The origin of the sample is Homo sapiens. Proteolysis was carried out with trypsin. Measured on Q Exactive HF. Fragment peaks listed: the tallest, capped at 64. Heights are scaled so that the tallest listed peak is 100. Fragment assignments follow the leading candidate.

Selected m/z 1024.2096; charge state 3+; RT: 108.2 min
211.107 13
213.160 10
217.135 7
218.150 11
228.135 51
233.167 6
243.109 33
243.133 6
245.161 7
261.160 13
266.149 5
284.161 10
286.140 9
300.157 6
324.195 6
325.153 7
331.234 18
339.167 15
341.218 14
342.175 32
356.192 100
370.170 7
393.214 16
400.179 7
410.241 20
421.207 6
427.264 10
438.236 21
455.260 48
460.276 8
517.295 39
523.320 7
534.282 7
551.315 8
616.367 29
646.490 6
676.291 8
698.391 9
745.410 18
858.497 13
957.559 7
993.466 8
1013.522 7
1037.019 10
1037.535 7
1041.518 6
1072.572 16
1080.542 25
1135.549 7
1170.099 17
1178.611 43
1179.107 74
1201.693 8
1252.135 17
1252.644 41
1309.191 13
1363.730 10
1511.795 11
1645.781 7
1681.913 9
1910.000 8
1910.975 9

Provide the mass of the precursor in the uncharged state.
Subtract 1.00728 from the m/z and multiply the result by 3: 3069.607 Da.

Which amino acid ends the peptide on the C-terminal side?
Lysine, written K.

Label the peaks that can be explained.
ion	m/z
y2+ +AK	218.150
y3+ +L	331.234
y4+ +E	460.276
y5+ +G	517.295
y6+ +V	616.367
y7+ +E	745.410
y8+ +L	858.497
y9+ +V	957.559
y10+ +D	1072.572
y12+ +YK	1363.730
y16+	1910.000
y17++ +Y	1037.019
y18++ +S	1080.542
y20++ +PV	1178.611
y21++ +F	1252.135
b2+ +LN	228.135
b3+ +Q	356.192
b4+ +V	455.260
y20-NH3++	1170.099
b2-NH3+	211.107
b3-NH3+	339.167
b4-NH3+	438.236
b5-NH3+	551.315
b6-NH3+	698.391
a4+	427.264
int(VI)	213.160
int(NQ)	243.109
int(LE)	243.133
int(IF)	261.160
int(PVS-H2O)	266.149
int(PVS)	284.161
int(DK[Acetyl])	286.140
int(GEL)	300.157
int(QVI)	341.218
int(NQV)	342.175
int(PVSYND)	676.291
y20++ isotope	1179.107
y21++ isotope	1252.644

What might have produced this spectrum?
LNQVIFPVSYNDK[Acetyl]FYKDVLEVGELAK
ID confidence: 0.85
Also possible: LNQVIFPVSYNDKFYK[Acetyl]DVLEVGELAK 0.15
The fragments leave the site open.

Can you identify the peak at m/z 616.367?
Ion: y6+. m/z: 616.367. Corresponds to the last 6 residues (VGELAK), charge 1+.

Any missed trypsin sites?
The chain stayed uncut after K16, which makes 1.